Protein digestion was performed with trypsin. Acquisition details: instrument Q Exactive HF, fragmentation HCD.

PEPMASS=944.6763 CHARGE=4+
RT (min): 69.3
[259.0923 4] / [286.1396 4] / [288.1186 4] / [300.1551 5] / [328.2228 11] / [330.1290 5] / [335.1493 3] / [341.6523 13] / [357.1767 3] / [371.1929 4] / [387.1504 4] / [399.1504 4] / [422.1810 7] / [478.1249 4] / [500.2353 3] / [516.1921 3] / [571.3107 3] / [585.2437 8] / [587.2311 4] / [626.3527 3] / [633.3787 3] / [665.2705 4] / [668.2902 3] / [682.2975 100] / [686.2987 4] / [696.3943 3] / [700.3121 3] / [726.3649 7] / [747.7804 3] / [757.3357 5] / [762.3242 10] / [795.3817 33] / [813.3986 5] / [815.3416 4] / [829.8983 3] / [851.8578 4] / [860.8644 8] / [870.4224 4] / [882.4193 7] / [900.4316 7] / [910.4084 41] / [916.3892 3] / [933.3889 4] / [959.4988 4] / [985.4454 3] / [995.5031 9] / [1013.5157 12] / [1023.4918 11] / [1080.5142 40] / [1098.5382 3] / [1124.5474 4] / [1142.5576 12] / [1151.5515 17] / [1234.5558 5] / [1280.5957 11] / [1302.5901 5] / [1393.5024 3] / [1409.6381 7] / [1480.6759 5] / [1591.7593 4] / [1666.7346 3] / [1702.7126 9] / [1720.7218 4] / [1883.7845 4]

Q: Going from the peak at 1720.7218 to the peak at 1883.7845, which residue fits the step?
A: The observed gap, 163.0627, agrees with the residue mass of tyrosine (Y), 163.0633.

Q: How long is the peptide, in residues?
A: The peptide is 34 residues long.

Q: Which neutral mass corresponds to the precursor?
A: Using (m/z − 1.00728) × 4, the mass is 3774.676 Da.

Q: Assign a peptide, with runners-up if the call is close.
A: LITPDGESSIEC[Carbamidomethyl]SDDTYILDAAEEAGLDLPYSC[Carbamidomethyl]R, probability 99%

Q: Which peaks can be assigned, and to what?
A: y5 682.2975; y7 910.4084; y9 1080.5142; y6 795.3817; y10 1151.5515; y5^2 341.6523; b11 1142.5576; b10 1013.5157; b3 328.2228; y11 1280.5957; y8 1023.4918; b16-H2O 1702.7126; b10-H2O 995.5031; y4 585.2437; y12 1409.6381; y3 422.1810; b9 900.4316; b7 726.3649; b9-H2O 882.4193; y13 1480.6759; b8 813.3986; internal LDA 300.1551; b12 1302.5901; internal AEE 330.1290; b17 1883.7845; internal GLD 286.1396; b16 1720.7218; internal DAAE 387.1504; internal PDGE 399.1504; internal EE 259.0923; internal C[Carbamidomethyl]SDD 478.1249; y5-NH3 665.2705; b11-H2O 1124.5474; internal LDAA 371.1929; y15 1666.7346; internal AGLD 357.1767; y2 335.1493

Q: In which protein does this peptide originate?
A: Ferredoxin-1 (petF, P27320), residues 8 to 41.

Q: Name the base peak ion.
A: That's y5 at m/z 682.2975, in other words the last 5 residues (PYSCR), charge 1+.

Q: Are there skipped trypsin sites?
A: None present.

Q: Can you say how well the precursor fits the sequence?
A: The mass error is -0.1 ppm, as the calculated m/z is 944.6764.